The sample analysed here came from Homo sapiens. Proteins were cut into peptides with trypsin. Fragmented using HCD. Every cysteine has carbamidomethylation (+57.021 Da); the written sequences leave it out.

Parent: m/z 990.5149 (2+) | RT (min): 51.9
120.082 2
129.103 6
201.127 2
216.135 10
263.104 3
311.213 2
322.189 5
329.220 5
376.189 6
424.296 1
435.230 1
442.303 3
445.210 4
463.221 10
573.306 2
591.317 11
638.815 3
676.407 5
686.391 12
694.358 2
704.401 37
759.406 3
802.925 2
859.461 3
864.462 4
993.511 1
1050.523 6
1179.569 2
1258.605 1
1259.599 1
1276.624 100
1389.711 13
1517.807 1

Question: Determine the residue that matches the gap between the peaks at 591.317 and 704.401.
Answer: Delta = 113.084; match: leucine or isoleucine (L/I) (residue mass 113.084).

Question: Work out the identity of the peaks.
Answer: 322.189 -> y2; 694.358 -> y6; 864.462 -> y8; 993.511 -> y9; 1050.523 -> y10; 1179.569 -> y11; 1276.624 -> y12; 638.815 -> y12^2; 1389.711 -> y13; 1517.807 -> y14; 759.406 -> y14^2; 802.925 -> y15^2; 859.461 -> y16^2; 263.104 -> b2; 376.189 -> b3; 463.221 -> b4; 591.317 -> b5; 704.401 -> b6; 1258.605 -> y12-H2O; 1259.599 -> y12-NH3; 445.210 -> b4-H2O; 573.306 -> b5-H2O; 686.391 -> b6-H2O; 676.407 -> a6; 201.127 -> internal-LS; 216.135 -> internal-SK; 329.220 -> internal-LSK; 442.303 -> internal-LSKI; 120.082 -> imm. F

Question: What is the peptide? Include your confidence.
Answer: FDLSKIPEGEAVTAAEFR
Posterior probability: 99%
Not ruled out: none close

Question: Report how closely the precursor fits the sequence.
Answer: Theoretical m/z = 990.5073, thus error = +7.7 ppm.

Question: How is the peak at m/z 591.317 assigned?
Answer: Identity of m/z 591.317: b5 - the first 5 residues (FDLSK), charge 1+.

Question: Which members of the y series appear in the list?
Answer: y2, y6, y8, y9, y10, y11, y12, y13, y14, y15 and y16.